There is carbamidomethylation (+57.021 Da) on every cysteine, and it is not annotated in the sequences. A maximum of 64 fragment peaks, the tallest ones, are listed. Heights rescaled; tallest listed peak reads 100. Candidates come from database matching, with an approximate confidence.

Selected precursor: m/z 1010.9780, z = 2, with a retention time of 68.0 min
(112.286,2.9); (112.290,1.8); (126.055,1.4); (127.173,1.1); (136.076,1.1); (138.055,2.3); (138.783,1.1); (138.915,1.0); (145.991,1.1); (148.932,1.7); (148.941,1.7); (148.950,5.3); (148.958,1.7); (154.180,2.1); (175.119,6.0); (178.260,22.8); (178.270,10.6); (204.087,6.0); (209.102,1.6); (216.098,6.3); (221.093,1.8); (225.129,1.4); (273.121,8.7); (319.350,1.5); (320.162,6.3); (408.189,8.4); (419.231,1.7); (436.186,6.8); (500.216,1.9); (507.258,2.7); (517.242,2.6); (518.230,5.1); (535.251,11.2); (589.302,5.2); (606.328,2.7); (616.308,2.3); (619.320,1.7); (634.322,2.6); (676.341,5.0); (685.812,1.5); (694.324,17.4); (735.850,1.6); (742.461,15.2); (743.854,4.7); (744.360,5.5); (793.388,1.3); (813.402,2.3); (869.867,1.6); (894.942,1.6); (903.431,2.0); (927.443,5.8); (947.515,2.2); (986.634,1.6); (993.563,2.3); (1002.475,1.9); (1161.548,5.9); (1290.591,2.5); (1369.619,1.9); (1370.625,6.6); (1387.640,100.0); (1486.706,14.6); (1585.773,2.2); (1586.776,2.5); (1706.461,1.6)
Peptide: SQGYVVPESFNHGTSQQR (prob. 0.99)
Modifications: none
Calculated mass: 2019.9399 Da
Matched intensity: 72%
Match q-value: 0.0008
From protein: Probable zinc protease protein (RHE_CH02964, Q2K605)
Protein positions: 266-283
Organism: Rhizobium etli
Neutral mass: 2019.941 Da
Order not fixed by the main ion series: S1-Q2, S9-F10, T14-Q17
Peak assignments:
- immonium Y, 136.08
- y1, 175.12
- b2, 216.10
- internal GY, 221.09
- b3, 273.12
- internal GYV, 320.16
- a4, 408.19
- internal GYVV, 419.23
- b4, 436.19
- a5, 507.26
- b5-H2O, 517.24
- b5-NH3, 518.23
- b5, 535.25
- a6, 606.33
- b6-H2O, 616.31
- y5, 619.32
- b6, 634.32
- y6, 676.34
- y12-NH3++, 685.81
- y12++, 694.32
- y13++, 743.85
- y13++ M+1, 744.36
- y14++, 793.39
- y7, 813.40
- y16++, 903.43
- y8, 927.44
- parent-NH3++, 1002.48
- y10, 1161.55
- y11, 1290.59
- y12-H2O, 1369.62
- y12-NH3, 1370.63
- y12, 1387.64
- y13, 1486.71
- y14, 1585.77
- y14 M+1, 1586.78

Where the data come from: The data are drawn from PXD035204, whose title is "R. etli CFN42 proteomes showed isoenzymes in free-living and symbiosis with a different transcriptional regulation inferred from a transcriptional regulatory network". The sample material stems from Rhizobium etli CFN 42. Recorded for this sample: strain: CFN42; material: bacteroids from root nodules; setting: symbiosis with Phaseolus vulgaris; time: 18 days post-inoculation. The digest was prepared with trypsin. Precursors were fragmented using HCD; instrument: LTQ.